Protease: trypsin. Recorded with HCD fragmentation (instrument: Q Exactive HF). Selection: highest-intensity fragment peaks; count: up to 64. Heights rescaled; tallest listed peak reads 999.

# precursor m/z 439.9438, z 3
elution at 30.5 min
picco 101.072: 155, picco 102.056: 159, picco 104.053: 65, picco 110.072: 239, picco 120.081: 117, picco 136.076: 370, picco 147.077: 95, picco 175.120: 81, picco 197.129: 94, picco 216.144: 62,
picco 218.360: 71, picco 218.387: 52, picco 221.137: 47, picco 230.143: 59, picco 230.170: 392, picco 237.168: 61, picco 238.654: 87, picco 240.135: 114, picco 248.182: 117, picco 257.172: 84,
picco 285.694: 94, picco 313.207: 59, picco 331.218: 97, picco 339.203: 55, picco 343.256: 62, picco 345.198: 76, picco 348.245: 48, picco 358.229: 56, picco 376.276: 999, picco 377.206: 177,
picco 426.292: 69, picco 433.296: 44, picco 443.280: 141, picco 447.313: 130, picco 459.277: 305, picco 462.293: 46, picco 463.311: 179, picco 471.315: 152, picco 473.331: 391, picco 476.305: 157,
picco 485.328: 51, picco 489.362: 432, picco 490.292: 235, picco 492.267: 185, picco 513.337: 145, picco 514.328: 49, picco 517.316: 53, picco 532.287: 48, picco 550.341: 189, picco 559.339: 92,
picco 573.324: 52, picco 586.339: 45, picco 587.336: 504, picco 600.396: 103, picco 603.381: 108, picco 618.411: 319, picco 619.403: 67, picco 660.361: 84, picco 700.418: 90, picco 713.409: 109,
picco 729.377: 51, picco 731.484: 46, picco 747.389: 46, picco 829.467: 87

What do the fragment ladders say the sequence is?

The 3+ precursor ion, m/z 439.9438, has neutral mass 1316.810 Da.

y series, read from the C-terminus, starting from water plus a proton (19.018):
y1 376.276: +357.258 = K(+229.16)
y2 489.362: +113.086 = L/I
y3 618.411: +129.049 = E
y4 731.484: +113.073 = L/I
Step from the last y ion to MH+: 586.33 = a gap (residues unknown)

b ions: N-terminus first, starting mass one proton (1.007):
b1 331.218: +330.211 = T with the terminal +229.16
b2 459.277: +128.059 = Q
b3 587.336: +128.059 = Q
b4 700.418: +113.082 = L/I
b5 829.467: +129.049 = E
From the end of the b ladder to the whole peptide (MH+, less water): 470.34 = maybe K(+229.16) + L/I; order not shown

The peptide comes out as (tmt)-TQQLELK(tmt), calculated mass 1316.807 Da. These steps cannot tell L from I.

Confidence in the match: 90%
Next best: (tmt)-TQQLEIK(tmt), probability 5%
Assignments under the best match: imm(Q) 101.07, imm(E) 102.06, whole tag 230.17, b1 331.22, y1 376.28, b2 459.28, y2 489.36, a3 559.34, b3 587.34, y3-H2O 600.40, y3 618.41, b4 700.42, y4 731.48, b5 829.47